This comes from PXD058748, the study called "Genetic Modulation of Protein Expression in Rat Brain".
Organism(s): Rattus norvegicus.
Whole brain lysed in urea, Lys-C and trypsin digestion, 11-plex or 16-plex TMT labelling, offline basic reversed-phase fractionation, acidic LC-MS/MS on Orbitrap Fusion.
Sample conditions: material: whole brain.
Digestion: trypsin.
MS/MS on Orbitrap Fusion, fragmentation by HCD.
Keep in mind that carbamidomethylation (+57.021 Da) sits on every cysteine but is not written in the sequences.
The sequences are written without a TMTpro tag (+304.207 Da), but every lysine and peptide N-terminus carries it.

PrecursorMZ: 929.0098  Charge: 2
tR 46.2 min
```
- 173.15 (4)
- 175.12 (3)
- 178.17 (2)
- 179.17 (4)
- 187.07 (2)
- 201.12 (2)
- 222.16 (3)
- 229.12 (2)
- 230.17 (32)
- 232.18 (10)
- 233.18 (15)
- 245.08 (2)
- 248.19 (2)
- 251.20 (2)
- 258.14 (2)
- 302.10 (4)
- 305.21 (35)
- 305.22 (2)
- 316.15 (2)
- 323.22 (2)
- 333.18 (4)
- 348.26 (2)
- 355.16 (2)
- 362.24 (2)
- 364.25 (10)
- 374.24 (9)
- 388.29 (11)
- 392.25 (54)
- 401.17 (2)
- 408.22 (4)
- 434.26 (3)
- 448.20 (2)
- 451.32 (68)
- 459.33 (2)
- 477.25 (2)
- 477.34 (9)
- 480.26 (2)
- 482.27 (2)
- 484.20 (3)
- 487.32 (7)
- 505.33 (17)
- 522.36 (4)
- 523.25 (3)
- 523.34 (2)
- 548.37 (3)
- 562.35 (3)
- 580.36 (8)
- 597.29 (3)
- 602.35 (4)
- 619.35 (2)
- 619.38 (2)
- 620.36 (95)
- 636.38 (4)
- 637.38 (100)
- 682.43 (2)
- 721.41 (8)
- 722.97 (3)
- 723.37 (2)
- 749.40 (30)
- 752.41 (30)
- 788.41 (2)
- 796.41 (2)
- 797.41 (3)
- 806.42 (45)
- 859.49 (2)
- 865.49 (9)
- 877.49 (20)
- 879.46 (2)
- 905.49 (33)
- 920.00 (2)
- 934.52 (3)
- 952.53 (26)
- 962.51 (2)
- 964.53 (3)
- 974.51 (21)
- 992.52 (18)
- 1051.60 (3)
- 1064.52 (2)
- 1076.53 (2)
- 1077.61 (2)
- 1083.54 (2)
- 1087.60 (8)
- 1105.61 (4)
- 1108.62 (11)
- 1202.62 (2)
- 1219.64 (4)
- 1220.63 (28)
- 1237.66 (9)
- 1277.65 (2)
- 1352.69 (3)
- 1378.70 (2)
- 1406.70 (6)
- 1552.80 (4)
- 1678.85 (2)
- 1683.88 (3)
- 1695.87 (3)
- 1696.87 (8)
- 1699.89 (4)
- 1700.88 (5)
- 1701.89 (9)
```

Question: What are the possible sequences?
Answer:
1) SLDEGVSIDGEK, very strong, 99%

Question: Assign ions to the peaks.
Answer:
451.32	y1
580.36	y2
637.38	y3
752.41	y4
865.49	y5
952.53	y6
1051.60	y7
1108.62	y8
1237.66	y9
1352.69	y10
392.25	b1
505.33	b2
620.36	b3
749.40	b4
806.42	b5
905.49	b6
992.52	b7
1105.61	b8
1220.63	b9
1277.65	b10
1406.70	b11
562.35	y2-H2O
619.38	y3-H2O
934.52	y6-H2O
1219.64	y9-H2O
487.32	b2-H2O
602.35	b3-H2O
788.41	b5-H2O
974.51	b7-H2O
1087.60	b8-H2O
1202.62	b9-H2O
364.25	a1
477.34	a2
721.41	a4
877.49	a6
964.53	a7
1077.61	a8
1378.70	a11
920.00	parent-H2O++
187.07	EG internal
201.12	SI internal
229.12	LD internal
245.08	DE internal
302.10	DEG internal
316.15	SID internal
401.17	DEGV internal
305.21	tag ion

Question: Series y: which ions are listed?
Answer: y1, y2, y3, y4, y5, y6, y7, y8, y9 and y10.

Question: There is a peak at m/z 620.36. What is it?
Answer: The ion at m/z 620.36 is b3, corresponding to the first 3 residues (SLD), charge 1+.

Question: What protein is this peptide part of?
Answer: Voltage-dependent R-type calcium channel subunit alpha-1E (Cacna1e, Q07652), residues 898 to 909.

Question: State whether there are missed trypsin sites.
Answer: No.